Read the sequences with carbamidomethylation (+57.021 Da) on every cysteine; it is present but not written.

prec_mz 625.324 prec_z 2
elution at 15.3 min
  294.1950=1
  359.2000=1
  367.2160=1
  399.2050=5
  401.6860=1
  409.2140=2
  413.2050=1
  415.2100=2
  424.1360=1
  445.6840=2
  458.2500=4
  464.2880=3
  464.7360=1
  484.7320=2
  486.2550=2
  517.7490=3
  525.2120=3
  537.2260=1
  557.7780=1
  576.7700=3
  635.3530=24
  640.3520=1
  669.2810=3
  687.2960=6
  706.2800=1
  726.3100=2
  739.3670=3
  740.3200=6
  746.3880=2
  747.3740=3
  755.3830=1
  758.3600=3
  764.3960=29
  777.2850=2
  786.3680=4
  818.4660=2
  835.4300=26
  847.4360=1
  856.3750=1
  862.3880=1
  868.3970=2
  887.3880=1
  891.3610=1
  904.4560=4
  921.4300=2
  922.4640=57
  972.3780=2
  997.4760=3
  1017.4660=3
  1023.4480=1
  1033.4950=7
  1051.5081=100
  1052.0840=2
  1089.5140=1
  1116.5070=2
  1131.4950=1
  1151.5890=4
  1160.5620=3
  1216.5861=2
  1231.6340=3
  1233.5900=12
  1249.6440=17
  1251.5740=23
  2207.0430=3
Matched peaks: 409.21 y8-H2O^2, 464.29 y4, 486.26 b5, 517.75 y10-NH3^2, 635.35 y6, 746.39 y7-H2O, 747.37 y7-NH3, 764.40 y7, 786.37 b8, 835.43 y8, 904.46 y9-H2O, 922.46 y9, 1033.50 y10-H2O, 1051.51 y10, 1249.64 p
Interpretation: VVESAEGNVAFK
Conf.: high, 99%
Monoisotopic mass: 1248.6350 Da
Share of listed intensity explained: 67%
Bonds covered: 6 of 11
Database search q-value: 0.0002
Observed mass: 1248.633 Da
Cleavage: one end was not made by the enzyme

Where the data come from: Species: Phytophthora nicotianae. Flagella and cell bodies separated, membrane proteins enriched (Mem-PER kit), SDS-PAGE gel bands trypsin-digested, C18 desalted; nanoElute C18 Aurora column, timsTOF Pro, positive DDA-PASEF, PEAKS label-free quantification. Sample details: material: zoospore flagella membrane fraction; time: zoospore stage; medium: V8 liquid medium, then 2% water agar for 7 days, zoospores released in water; extract: membrane-enriched (Mem-PER), SDS-PAGE gel band in-gel tryptic digest. For digestion, trypsin was used. Measurements were performed with timsTOF Pro as the instrument.